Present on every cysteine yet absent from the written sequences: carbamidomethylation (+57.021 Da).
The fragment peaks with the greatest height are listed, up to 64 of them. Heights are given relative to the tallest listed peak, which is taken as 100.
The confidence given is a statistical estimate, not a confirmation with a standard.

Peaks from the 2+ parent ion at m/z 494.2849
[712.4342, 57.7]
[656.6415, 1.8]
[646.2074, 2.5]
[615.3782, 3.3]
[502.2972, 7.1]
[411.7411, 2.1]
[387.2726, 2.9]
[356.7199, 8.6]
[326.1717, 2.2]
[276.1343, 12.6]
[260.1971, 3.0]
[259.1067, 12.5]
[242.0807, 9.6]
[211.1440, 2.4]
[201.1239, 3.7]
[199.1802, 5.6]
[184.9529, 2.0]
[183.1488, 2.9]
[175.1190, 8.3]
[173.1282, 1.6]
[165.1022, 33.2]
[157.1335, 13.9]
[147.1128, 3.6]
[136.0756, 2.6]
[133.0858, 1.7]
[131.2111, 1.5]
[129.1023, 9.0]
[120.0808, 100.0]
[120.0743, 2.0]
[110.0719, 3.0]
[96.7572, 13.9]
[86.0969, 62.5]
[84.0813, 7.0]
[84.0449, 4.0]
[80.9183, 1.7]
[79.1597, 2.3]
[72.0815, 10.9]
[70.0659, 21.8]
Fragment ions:
| m/z | ion |
|---|---|
| 175.1190 | y1 |
| 387.2726 | y3 |
| 502.2972 | y4 |
| 615.3782 | y5 |
| 712.4342 | y6 |
| 356.7199 | y6²⁺ |
| 276.1343 | b2 |
| 411.7411 | y7-H2O²⁺ |
| 259.1067 | b2-NH3 |
| 183.1488 | internal PL-CO |
| 211.1440 | internal PL |
| 326.1717 | internal PLD |
| 70.0659 | immonium P |
| 72.0815 | immonium V |
| 84.0449 | immonium Q-NH3 |
| 86.0969 | immonium L/I |
| 120.0808 | immonium F |
Candidates, best first:
* FQPLDLVR (confidence 0.99)
Mods: none; Chemical formula: C46H74N12O12; Precursor error: +0.3 ppm; Backbone bonds with an ion: 5 of 7; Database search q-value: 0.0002; Protein: Anoctamin (TRIADDRAFT_54261, B3RRJ5); Protein positions: 318-325; Observed mass: 986.555 Da; Order taken from the database: F1-Q2, L6-V7

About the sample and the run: The sample was taken from Trichoplax sp. H2. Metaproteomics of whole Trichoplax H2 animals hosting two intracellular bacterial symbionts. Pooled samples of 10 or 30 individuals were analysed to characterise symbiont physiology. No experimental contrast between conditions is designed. Conditions of this sample: material: whole animals. Digestion: trypsin. Fragment spectra were generated by HCD and measured on Q Exactive.